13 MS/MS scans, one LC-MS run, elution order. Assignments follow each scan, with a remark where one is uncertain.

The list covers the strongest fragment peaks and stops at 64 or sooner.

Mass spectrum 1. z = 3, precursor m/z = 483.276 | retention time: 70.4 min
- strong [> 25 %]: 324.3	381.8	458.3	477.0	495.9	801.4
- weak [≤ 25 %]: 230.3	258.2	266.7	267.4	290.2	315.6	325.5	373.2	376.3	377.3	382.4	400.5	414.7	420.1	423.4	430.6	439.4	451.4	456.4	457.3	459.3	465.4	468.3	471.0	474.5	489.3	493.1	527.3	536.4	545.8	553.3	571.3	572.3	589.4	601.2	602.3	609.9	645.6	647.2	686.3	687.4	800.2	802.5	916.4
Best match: (+229.16)-LDIN(+0.98)DDRK(+229.16)
Probability: 0.99
Monoisotopic mass: 1446.8084 Da
Ions assigned: [(324.3, "y3^2"), (495.9, "y6^2"), (381.8, "y4^2"), (477.0, "p-H2O^3"), (801.4, "b5"), (458.3, "b2"), (266.7, "y2^2"), (686.3, "b4"), (647.2, "y3"), (376.3, "y1"), (802.5, "b5 isotope"), (439.4, "y5^2"), (459.3, "b2 isotope"), (571.3, "b3"), (687.4, "b4 isotope"), (572.3, "b3 isotope")]

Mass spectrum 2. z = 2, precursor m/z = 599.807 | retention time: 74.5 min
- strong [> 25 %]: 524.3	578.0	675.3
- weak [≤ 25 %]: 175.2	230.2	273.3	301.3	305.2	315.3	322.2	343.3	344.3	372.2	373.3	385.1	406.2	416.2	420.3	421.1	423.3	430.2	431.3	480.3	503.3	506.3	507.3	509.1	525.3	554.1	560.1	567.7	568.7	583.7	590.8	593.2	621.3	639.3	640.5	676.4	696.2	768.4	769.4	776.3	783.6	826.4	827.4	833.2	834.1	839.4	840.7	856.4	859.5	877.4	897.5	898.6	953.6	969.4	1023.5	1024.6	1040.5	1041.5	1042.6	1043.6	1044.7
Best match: (+229.16)-LC(+57.02)GN(+0.98)TTFR
Probability: 0.99
Monoisotopic mass: 1197.6015 Da
Ions assigned: [(675.3, "b4"), (524.3, "y4"), (590.8, "p-H2O^2"), (1024.6, "b7"), (856.4, "y7"), (877.4, "b6"), (343.3, "b1"), (776.3, "b5"), (525.3, "y4 isotope"), (503.3, "b2"), (676.4, "b4 isotope"), (305.2, "y2-NH3"), (639.3, "y5"), (621.3, "y5-H2O"), (696.2, "y6"), (859.5, "b6-H2O"), (175.2, "y1"), (315.3, "a1"), (506.3, "y4-H2O"), (839.4, "y7-NH3"), (322.2, "y2"), (423.3, "y3"), (640.5, "y5 isotope")]

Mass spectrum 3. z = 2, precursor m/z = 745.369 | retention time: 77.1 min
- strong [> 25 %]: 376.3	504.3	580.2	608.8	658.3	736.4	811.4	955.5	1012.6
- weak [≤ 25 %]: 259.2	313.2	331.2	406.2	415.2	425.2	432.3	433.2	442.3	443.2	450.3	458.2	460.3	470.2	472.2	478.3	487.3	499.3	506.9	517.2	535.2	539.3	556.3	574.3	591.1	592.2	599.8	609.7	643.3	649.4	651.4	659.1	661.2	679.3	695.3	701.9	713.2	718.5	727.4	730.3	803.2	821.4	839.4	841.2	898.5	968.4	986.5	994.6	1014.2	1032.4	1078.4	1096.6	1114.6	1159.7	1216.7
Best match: SSVGFGGSC(+57.02)FQK(+229.16)
Probability: 0.99
Monoisotopic mass: 1488.7234 Da
Ions assigned: [(1012.6, "y7"), (608.8, "y9^2"), (658.3, "y10^2"), (736.4, "p-H2O^2"), (955.5, "y6"), (376.3, "y1"), (504.3, "y2"), (811.4, "y4"), (580.2, "y8^2"), (651.4, "y3"), (898.5, "y5"), (1114.6, "b11"), (1216.7, "y9"), (506.9, "y7^2"), (478.3, "b5"), (460.3, "b5-H2O"), (1159.7, "y8"), (450.3, "a5"), (1096.6, "b11-H2O"), (821.4, "b9-H2O"), (986.5, "b10"), (574.3, "b7-H2O"), (994.6, "y7-H2O"), (487.3, "y2-NH3"), (331.2, "b4"), (679.3, "b8"), (839.4, "b9"), (313.2, "b4-H2O")]

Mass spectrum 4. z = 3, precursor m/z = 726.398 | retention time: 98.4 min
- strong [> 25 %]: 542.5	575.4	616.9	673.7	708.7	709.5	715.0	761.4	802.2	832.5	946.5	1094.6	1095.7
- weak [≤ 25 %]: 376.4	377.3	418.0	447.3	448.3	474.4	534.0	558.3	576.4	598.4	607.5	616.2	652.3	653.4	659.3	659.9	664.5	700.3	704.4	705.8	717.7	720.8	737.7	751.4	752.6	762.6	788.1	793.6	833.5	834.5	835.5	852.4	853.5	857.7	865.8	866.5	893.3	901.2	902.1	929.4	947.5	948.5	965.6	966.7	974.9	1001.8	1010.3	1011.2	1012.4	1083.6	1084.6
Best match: (+229.16)-FGFAVTIQ(+0.98)HNAGEQAK(+229.16)
Probability: 0.95
Monoisotopic mass: 2176.1682 Da
Ions assigned: [(673.7, "b10^2"), (761.4, "y5"), (802.2, "b13^2"), (832.5, "y6"), (542.5, "y8^2"), (1094.6, "b8"), (575.4, "y3"), (946.5, "y7"), (1095.7, "b8 isotope"), (447.3, "y2"), (376.4, "y1 or b5^2"), (833.5, "y6 isotope"), (852.4, "b6"), (751.4, "b5"), (704.4, "y4"), (965.6, "b7"), (652.3, "b4"), (853.5, "b6 isotope"), (576.4, "y3 isotope"), (901.2, "y15^2 or b15^2"), (1083.6, "y8"), (664.5, "b10-H2O^2"), (558.3, "y3-NH3"), (448.3, "y2 isotope"), (653.4, "b4 isotope"), (1084.6, "y8 isotope")]

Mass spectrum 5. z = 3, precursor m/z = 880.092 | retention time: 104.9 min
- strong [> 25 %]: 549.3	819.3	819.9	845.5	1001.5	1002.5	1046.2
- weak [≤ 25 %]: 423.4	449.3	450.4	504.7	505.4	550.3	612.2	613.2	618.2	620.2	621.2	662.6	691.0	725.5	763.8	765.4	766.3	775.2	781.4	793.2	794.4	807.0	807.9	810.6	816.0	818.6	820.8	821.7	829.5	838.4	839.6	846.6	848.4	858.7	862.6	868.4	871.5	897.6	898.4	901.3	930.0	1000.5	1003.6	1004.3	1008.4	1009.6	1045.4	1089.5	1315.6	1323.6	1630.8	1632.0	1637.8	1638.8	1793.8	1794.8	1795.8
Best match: (+229.16)-GYPAYGYPPQGSYYPQAPYGGR
Probability: 0.99
Monoisotopic mass: 2637.2491 Da
Ions assigned: [(1001.5, "b7"), (819.3, "y15^2"), (1002.5, "b7 isotope"), (845.5, "y8"), (549.3, "y5"), (423.4, "y8^2"), (846.6, "y8 isotope"), (1045.4, "b17^2"), (691.0, "b11^2"), (807.0, "b13-H2O^2"), (838.4, "b6"), (1008.4, "y9"), (810.6, "y15-H2O^2"), (550.3, "y5 isotope"), (897.6, "b14^2"), (1009.6, "y9 isotope"), (620.2, "y6"), (781.4, "b5"), (1794.8, "b14 isotope"), (1793.8, "b14"), (504.7, "y9^2"), (618.2, "b4"), (1630.8, "b13"), (621.2, "y6 isotope"), (1638.8, "y15 isotope"), (816.0, "b13^2"), (1637.8, "y15"), (1315.6, "y12"), (725.5, "b12-H2O^2"), (1323.6, "b10")]

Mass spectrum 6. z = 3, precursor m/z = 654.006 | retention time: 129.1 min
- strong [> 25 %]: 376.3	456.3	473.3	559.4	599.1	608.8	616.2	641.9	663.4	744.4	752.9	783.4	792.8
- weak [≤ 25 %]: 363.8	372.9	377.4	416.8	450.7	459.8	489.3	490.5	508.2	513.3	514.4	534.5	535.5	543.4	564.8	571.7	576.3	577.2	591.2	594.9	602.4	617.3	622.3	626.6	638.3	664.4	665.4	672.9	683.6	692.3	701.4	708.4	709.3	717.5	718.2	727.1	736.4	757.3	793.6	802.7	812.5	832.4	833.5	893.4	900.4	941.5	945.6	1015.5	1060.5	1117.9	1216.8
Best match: (+229.16)-MLNIMLN(+0.98)GVQC(+57.02)PPSR
Probability: 0.99
Monoisotopic mass: 1958.9943 Da
Ions assigned: [(752.9, "b11^2"), (456.3, "y4"), (744.4, "y6"), (608.8, "b9^2"), (616.2, "y5"), (559.4, "b8^2"), (832.4, "b5"), (701.4, "b4"), (945.6, "b6"), (617.3, "y5 isotope"), (372.9, "y6^2"), (1015.5, "y9"), (1216.8, "b9"), (564.8, "y10^2"), (416.8, "b5^2"), (900.4, "y8"), (672.9, "b10^2"), (833.5, "b5 isotope"), (508.2, "y9^2"), (450.7, "y8^2"), (893.4, "b14^2"), (1060.5, "b7")]

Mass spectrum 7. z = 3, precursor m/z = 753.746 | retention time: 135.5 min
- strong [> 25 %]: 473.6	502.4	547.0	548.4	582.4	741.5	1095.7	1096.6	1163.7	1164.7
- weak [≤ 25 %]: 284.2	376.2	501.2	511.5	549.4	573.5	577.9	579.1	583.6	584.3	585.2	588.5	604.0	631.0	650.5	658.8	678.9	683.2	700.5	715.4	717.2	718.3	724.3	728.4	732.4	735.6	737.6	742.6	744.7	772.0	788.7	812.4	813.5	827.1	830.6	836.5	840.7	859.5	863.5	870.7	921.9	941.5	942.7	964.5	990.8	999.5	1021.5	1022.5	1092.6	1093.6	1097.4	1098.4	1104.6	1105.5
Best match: (+229.16)-LELDYTGAAPGEPTLGGLVR with an M+1 precursor
Probability: 0.99
Monoisotopic mass: 2257.2157 Da
Ions assigned: [(548.4, "y11^2"), (547.0, "b8^2"), (582.4, "b9^2"), (1095.7, "y11"), (1096.6, "y11 isotope"), (1163.7, "b9"), (1164.7, "b9 isotope"), (812.4, "y8"), (511.5, "b7^2"), (813.5, "y8 isotope"), (584.3, "y12^2"), (715.4, "y7"), (700.5, "b4"), (1021.5, "b7"), (863.5, "b5"), (1092.6, "b8"), (941.5, "y9"), (964.5, "b6"), (631.0, "b10^2"), (1022.5, "b7 isotope")]

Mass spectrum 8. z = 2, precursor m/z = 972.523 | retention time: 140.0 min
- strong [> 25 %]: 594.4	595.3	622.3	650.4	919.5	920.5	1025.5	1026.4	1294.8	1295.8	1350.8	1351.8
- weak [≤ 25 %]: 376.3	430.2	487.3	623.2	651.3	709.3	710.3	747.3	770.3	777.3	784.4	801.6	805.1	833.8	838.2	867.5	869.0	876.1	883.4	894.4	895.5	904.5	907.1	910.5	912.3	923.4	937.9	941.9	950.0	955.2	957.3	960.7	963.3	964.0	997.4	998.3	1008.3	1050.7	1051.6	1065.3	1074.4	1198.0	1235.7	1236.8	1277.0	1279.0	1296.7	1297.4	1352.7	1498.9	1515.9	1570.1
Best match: (+229.16)-AEGYPFMPLN(+0.98)FAK(+229.16)
Probability: 0.99
Monoisotopic mass: 1943.0269 Da
Ions assigned: [(594.4, "y3"), (1350.8, "b10"), (650.4, "b4"), (595.3, "y3 isotope"), (1294.8, "y9"), (1025.5, "b7"), (919.5, "y6"), (622.3, "a4"), (894.4, "b6"), (651.3, "b4 isotope"), (709.3, "y4"), (376.3, "y1"), (487.3, "b3"), (430.2, "b2"), (895.5, "b6 isotope"), (1235.7, "b9"), (710.3, "y4 isotope"), (1050.7, "y7"), (747.3, "b5"), (997.4, "a7")]

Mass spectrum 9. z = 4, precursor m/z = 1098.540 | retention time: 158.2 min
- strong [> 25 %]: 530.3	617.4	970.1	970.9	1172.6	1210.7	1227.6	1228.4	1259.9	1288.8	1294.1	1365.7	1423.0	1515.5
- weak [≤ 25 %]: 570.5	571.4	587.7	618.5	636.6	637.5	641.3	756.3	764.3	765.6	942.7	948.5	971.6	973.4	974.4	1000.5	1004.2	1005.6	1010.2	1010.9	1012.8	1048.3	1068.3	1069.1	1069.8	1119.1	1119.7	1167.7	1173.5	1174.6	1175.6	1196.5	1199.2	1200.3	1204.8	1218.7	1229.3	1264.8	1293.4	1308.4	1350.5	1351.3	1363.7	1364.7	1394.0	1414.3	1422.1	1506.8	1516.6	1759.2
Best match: (+229.16)-QLVAN(+0.98)GC(+57.02)MC(+57.02)VGEGSNMGC(+57.02)TPEAIEVLQHAGLLFSPGK(+229.16)
Probability: 0.65
Ions assigned: [(1227.6, "y21^2"), (970.1, "b16^2"), (530.3, "y3"), (1365.7, "y11-H2O"), (617.4, "y4"), (1068.3, "y18^2"), (764.3, "y5"), (1422.1, "y25^2"), (1363.7, "b10"), (948.5, "y25^3"), (641.3, "b4"), (756.3, "b5"), (618.5, "y4 isotope"), (973.4, "b7"), (570.5, "b3")]

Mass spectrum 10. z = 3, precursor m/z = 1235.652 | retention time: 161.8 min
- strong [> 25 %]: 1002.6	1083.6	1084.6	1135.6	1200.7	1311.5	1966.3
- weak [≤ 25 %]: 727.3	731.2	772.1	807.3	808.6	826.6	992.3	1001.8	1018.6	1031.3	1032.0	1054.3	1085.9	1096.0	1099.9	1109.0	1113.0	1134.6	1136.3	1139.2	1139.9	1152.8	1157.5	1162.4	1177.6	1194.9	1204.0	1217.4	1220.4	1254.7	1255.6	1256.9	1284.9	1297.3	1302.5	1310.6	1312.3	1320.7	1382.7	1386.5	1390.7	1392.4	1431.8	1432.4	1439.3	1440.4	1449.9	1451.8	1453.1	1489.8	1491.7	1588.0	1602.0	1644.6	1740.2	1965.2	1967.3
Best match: (+229.16)-FASSANPPAMWVLHPAEATIEGIPC(+57.02)VPSLAALR with an M+2 precursor
Probability: 0.90
Monoisotopic mass: 3701.9265 Da
Ions assigned: [(1083.6, "y10"), (1084.6, "y10 isotope"), (1054.3, "b18^2"), (1018.6, "b17^2"), (1602.0, "b13"), (1001.8, "b8"), (1965.2, "y19"), (1439.3, "b25^2"), (826.6, "y8"), (1382.7, "y13"), (808.6, "y8-H2O")]

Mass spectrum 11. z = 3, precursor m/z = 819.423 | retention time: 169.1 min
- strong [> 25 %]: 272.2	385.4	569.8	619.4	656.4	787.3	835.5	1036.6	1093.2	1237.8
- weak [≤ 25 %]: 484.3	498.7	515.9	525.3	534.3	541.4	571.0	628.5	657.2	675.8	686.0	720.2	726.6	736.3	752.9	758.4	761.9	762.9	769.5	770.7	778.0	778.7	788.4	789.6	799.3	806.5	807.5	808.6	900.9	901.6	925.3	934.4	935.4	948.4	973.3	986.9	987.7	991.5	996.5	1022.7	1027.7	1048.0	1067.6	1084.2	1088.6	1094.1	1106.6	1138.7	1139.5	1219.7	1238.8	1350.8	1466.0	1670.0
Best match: (+229.16)-YQQEFAAAVLDGFMN(+0.98)GVLPR
Probability: 0.98
Monoisotopic mass: 2455.2409 Da
Ions assigned: [(1036.6, "b17^2"), (619.4, "b9^2"), (1093.2, "b18^2"), (385.4, "y3"), (569.8, "b8^2"), (835.5, "b13^2"), (272.2, "y2"), (1237.8, "b9"), (656.4, "y6"), (787.3, "y7"), (761.9, "b12^2"), (991.5, "y9"), (534.3, "b7^2"), (1106.6, "y10"), (675.8, "b10^2"), (1138.7, "b8"), (900.9, "b14^2"), (1084.2, "b18-H2O^2"), (484.3, "y4"), (498.7, "b6^2"), (934.4, "y8"), (1027.7, "b17-H2O^2"), (986.9, "b16^2"), (788.4, "y7 isotope"), (1067.6, "b7"), (1238.8, "b9 isotope"), (752.9, "b12-H2O^2"), (996.5, "b6"), (1350.8, "b10"), (657.2, "y6 isotope"), (1139.5, "b8 isotope"), (769.5, "y7-H2O"), (541.4, "y5"), (1088.6, "y10-H2O"), (1670.0, "b13"), (935.4, "y8 isotope")]

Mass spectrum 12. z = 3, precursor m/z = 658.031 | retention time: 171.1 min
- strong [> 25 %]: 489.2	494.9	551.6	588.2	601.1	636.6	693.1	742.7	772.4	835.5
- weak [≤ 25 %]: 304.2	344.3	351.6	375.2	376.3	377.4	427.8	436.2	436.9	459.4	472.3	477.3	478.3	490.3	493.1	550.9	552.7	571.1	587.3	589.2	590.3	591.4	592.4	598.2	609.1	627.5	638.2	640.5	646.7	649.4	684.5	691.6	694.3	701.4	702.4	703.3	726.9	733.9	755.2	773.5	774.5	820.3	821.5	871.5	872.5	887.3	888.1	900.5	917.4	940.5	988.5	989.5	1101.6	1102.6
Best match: (+229.16)-MNVLN(+0.98)DALVAIVNAER
Probability: 0.60
Alternatives: (+229.16)-MN(+0.98)VLNDALVAIVNAER (0.35)
Ions assigned (first sequence): [(636.6, "b10^2"), (601.1, "b9^2"), (693.1, "b11^2"), (551.6, "b8^2"), (742.7, "b12^2"), (588.2, "y5"), (772.4, "y7"), (494.9, "b7^2"), (489.2, "y4"), (835.5, "b14^2"), (701.4, "y6"), (773.5, "y7 isotope"), (589.2, "y5 isotope"), (988.5, "b7"), (702.4, "y6 isotope"), (871.5, "y8"), (490.3, "y4 isotope"), (304.2, "y2"), (989.5, "b7 isotope"), (872.5, "y8 isotope"), (900.5, "b6-NH3"), (375.2, "y3"), (1101.6, "b8"), (917.4, "b6"), (436.2, "y8^2")]

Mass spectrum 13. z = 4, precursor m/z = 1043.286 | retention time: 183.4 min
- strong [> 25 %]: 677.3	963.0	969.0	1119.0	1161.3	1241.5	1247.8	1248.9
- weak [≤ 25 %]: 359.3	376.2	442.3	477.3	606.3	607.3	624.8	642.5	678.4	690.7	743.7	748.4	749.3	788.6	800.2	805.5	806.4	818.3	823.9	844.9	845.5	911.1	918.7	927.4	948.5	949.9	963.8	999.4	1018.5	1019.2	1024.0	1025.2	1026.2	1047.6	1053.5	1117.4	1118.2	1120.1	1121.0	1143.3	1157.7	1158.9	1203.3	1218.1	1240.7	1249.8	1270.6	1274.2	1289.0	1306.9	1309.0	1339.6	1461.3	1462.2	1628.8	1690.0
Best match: (+229.16)-LEGLYLEAEPC(+57.02)AIC(+57.02)SEPEIPFDVASLSSIAAETK(+229.16) with an M+2 precursor
Probability: 0.90
Monoisotopic mass: 4167.1049 Da
Ions assigned: [(1247.8, "b9"), (1248.9, "b9 isotope"), (677.3, "y4"), (376.2, "y1"), (805.5, "b5"), (477.3, "y2"), (748.4, "y5"), (1461.3, "y25^2"), (1117.4, "y19^2"), (948.5, "y7"), (606.3, "y3"), (359.3, "y1-NH3"), (1018.5, "y8-NH3"), (678.4, "y4 isotope"), (642.5, "b4"), (749.3, "y5 isotope"), (1047.6, "b7"), (806.4, "b5 isotope"), (1240.7, "y21^2")]

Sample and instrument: Taxonomy: Paratrimastix pyriformis. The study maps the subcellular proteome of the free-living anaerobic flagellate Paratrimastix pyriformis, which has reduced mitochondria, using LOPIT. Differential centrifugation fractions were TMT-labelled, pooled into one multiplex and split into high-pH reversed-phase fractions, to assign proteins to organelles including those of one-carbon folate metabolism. Conditions of this sample: material: cells; tmt channels: differential centrifugation subcellular fractions (LOPIT). Digestion enzyme: trypsin. Instrument: Orbitrap Fusion, CID. Fragments were measured at unit resolution, so match them within 0.5 m/z.